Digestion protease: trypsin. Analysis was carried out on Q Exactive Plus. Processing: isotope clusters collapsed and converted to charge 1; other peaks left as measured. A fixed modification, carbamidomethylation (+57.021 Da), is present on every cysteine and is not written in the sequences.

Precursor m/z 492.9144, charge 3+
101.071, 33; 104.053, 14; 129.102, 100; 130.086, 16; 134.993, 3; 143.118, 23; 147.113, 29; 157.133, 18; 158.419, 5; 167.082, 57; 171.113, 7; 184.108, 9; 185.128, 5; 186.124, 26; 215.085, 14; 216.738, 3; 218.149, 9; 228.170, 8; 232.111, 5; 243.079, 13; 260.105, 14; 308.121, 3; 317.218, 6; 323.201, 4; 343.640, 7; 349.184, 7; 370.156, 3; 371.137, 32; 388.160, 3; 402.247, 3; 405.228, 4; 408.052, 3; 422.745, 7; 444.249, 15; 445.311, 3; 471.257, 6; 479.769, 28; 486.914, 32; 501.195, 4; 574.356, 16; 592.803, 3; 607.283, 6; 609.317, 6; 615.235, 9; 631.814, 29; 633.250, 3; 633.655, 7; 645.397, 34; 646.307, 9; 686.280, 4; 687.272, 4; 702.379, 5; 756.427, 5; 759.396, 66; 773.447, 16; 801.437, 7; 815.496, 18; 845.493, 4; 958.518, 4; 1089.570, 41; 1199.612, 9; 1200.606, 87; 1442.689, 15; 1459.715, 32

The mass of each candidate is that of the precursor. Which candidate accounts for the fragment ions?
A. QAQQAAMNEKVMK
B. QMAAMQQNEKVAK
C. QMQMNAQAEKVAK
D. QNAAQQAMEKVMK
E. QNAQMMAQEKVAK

The answer is QMQMNAQAEKVAK, option C.

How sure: 0.99
Explained peaks: 101.071 a_1, 104.053 Imm-M, 129.102 y_1-H2O, 130.086 y_1-NH3, 143.118 VA-CO internal, 147.113 y_1, 171.113 VA internal, 218.149 y_2, 228.170 KV internal, 232.111 a_2, 243.079 b_2-NH3, 260.105 b_2, 317.218 y_3, 323.201 y_6++, 370.156 b_3-H2O, 371.137 b_3-NH3, 388.160 b_3, 422.745 y_8++, 445.311 y_4, 471.257 y_9-NH3++, 479.769 y_9++, 486.914 precursor-H2O+++, 501.195 b_4-H2O, 574.356 y_5, 609.317 y_11++, 615.235 b_5-H2O, 633.250 b_5, 645.397 y_6, 686.280 b_6-H2O, 756.427 y_7-NH3, 773.447 y_7, 958.518 y_9, 1089.570 y_10, 1199.612 y_11-H2O, 1200.606 y_11-NH3